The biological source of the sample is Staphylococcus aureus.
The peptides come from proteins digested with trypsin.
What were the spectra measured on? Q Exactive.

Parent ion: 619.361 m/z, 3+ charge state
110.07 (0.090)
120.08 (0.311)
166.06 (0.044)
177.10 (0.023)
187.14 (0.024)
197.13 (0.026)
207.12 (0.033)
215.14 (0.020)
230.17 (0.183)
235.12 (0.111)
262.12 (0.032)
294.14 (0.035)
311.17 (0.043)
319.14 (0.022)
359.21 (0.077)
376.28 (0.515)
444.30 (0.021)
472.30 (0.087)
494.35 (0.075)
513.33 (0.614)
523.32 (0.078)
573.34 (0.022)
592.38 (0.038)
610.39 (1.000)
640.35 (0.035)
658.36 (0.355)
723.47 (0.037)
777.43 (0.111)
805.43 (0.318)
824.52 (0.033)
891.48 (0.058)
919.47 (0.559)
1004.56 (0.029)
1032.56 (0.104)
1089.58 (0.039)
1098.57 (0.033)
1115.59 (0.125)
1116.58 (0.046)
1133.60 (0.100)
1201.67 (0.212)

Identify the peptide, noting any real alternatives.
[TMT6plex]-ELEGFNITIPHK[TMT6plex]
P(correct): 99%

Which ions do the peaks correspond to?
376.28 [y1 +K[TMT6plex]], 513.33 [y2 +H], 610.39 [y3 +P], 723.47 [y4 +I], 824.52 [y5 +T], 359.21 [b1 +[TMT6plex]-E], 472.30 [b2 +L], 658.36 [b4 +EG], 805.43 [b5 +F], 919.47 [b6 +N], 1032.56 [b7 +I], 1133.60 [b8 +T], 592.38 [y3-H2O], 640.35 [b4-H2O], 1115.59 [b8-H2O], 1116.58 [b8-NH3], 444.30 [a2], 573.34 [a3], 777.43 [a5], 891.48 [a6], 1004.56 [a7], 187.14 [internal IT-CO], 197.13 [internal IT-H2O], 207.12 [internal PH-CO], 215.14 [internal IT], 235.12 [internal PH], 262.12 [internal FN], 319.14 [internal GFN], 110.07 [H immonium], 120.08 [F immonium], 230.17 [tag ion]

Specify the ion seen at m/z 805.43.
m/z 805.43 represents b5, namely the first 5 residues (ELEGF), charge 1+.

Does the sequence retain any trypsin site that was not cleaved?
No missed cleavages.

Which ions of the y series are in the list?
y1, y2, y3, y4 and y5.